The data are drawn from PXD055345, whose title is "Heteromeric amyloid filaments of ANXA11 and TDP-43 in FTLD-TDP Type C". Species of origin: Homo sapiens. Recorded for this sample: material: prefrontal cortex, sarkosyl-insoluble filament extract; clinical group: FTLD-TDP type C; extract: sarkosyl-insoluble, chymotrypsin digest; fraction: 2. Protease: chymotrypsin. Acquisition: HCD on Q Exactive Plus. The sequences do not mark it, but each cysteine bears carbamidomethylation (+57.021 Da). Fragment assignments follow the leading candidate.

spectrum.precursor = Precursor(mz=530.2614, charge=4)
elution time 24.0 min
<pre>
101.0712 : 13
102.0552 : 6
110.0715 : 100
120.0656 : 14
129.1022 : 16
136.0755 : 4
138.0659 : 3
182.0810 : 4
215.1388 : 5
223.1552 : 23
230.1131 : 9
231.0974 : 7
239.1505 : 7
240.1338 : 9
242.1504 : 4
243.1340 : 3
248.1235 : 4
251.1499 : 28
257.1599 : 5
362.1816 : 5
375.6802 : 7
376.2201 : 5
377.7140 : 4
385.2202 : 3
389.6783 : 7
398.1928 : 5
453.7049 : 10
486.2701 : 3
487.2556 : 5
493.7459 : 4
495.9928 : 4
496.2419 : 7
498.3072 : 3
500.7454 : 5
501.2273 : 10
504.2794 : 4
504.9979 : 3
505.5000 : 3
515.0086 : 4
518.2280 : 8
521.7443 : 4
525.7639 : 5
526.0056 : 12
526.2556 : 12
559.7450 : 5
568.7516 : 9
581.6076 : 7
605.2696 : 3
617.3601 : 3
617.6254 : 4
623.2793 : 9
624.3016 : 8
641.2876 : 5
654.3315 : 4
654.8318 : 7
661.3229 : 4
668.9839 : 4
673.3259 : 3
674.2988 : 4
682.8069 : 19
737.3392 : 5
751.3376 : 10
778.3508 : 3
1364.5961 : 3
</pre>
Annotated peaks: Q immonium at 101.0712 | y_1-18 at 102.0552 | H immonium at 110.0715 | y_1 at 120.0656 | internal TL at 215.1388 | a_2 at 223.1552 | y_2-18 at 230.1131 | y_2-17 at 231.0974 | internal IQ at 242.1504 | internal LE at 243.1340 | y_2 at 248.1235 | b_2 at 251.1499 | internal QK at 257.1599 | b_3-18 at 362.1816 | y_3 at 376.2201 | y_6^2+ at 377.7140 | internal QKQ at 385.2202 | b_7^2+ at 389.6783 | b_8^2+ at 453.7049 | y_4-18 at 486.2701 | y_4-17 at 487.2556 | y_17^4+ at 495.9928 | y_17^4+ isotope at 496.2419 | internal IQKQ at 498.3072 | b_13^3+ at 501.2273 | y_4 at 504.2794 | b_9^2+ at 518.2280 | p-18^4+ at 525.7639 | p-17^4+ at 526.0056 | p-17^4+ isotope at 526.2556 | b_10-18^2+ at 559.7450 | b_10^2+ at 568.7516 | b_15^3+ at 581.6076 | y_5 at 617.3601 | b_6-18 at 623.2793 | b_16^3+ at 624.3016 | b_6 at 641.2876 | b_12-17^2+ at 674.2988 | b_12^2+ at 682.8069 | b_13^2+ at 751.3376 | b_7 at 778.3508 | b_12 at 1364.5961
Shortlist: {"HLESSSHQETLDHIQKQT": 0.99}
Mods: none
Formula: C88H140N28O33
Calculated mass: 2117.0138 Da
Share of listed intensity explained: 79%
Cleavages seen: 13 of 17
Protein match: DBIRD complex subunit ZNF326 (ZNF326, Q5BKZ1)
Protein's organism: Homo sapiens
Measured neutral mass: 2117.016 Da
Termini: one end was not made by the enzyme
Order not shown by the fragments: E3-S6, L11-D12